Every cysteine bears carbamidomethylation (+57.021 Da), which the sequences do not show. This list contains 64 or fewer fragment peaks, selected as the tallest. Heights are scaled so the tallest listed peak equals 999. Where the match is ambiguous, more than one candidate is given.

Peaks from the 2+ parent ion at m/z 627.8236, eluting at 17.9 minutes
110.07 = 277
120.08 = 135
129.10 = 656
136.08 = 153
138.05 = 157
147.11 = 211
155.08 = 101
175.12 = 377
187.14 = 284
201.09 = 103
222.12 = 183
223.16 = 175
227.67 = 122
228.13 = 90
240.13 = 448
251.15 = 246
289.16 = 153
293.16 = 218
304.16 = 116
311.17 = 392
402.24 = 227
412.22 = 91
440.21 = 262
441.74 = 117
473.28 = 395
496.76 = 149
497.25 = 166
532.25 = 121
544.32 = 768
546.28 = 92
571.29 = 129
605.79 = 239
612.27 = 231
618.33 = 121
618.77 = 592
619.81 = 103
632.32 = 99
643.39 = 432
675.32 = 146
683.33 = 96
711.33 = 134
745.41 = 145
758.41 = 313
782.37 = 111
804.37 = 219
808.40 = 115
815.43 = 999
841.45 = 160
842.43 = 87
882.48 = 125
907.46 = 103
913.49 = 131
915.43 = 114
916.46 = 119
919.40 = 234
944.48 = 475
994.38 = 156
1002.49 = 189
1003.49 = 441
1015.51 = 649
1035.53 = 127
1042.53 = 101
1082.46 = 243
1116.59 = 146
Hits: {"[Glu->pyro-Glu]-EKAEGDVAALNR": "75%"}
Explained peaks:
ion	m/z
y1	175.12
internal-AE	201.09
b2-H2O	222.12
internal-LN	228.13
b2	240.13
y2	289.16
b3-H2O	293.16
b3	311.17
y3	402.24
a4	412.22
b4	440.21
y4	473.28
y5	544.32
b6	612.27
y6	643.39
a7	683.33
b7	711.33
y7	758.41
b8	782.37
y8	815.43
y9	944.48
y10	1015.51

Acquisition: Species: Homo sapiens. Recorded for this sample: material: colon biopsy tissue; clinical group: severe ulcerative colitis; treatment: none (no infliximab history). Enzyme: trypsin. Setup: Orbitrap Exploris 480, HCD.